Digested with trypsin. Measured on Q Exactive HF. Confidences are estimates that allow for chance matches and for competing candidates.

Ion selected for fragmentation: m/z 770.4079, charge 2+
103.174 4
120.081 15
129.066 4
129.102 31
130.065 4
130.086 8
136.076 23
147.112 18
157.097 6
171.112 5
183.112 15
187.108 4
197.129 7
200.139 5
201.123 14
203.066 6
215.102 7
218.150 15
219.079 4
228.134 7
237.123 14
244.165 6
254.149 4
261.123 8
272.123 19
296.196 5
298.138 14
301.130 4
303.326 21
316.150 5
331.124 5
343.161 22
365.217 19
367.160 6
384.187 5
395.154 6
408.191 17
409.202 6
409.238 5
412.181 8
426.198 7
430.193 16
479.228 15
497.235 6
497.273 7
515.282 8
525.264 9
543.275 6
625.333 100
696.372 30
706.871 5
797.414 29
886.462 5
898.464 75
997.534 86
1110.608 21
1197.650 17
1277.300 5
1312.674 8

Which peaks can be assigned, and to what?
147.11 y1 +K, 218.15 y2 +A, 365.22 y3 +F, 625.33 y5 +PY, 696.37 y6 +A, 797.41 y7 +T, 898.46 y8 +T, 997.53 y9 +V, 1110.61 y10 +I, 1197.65 y11 +S, 1312.67 y12 +D, 129.07 b2 +AG, 228.13 b3 +V, 343.16 b4 +D, 430.19 b5 +S, 543.28 b6 +I, 129.10 y1-H2O, 130.09 y1-NH3, 201.12 y2-NH3, 412.18 b5-H2O, 525.26 b6-H2O, 200.14 a3, 515.28 a6, 157.10 GV internal, 187.11 VD-CO internal, 203.07 DS internal, 215.10 VD internal, 261.12 PY internal, 272.12 GVD internal, 298.14 DSI-H2O internal, 316.15 DSI internal, 408.19 PYF internal, 479.23 APYF internal, 120.08 immonium F, 136.08 immonium Y

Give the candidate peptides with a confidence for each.
AGVDSIVTTAPYFAK (99%)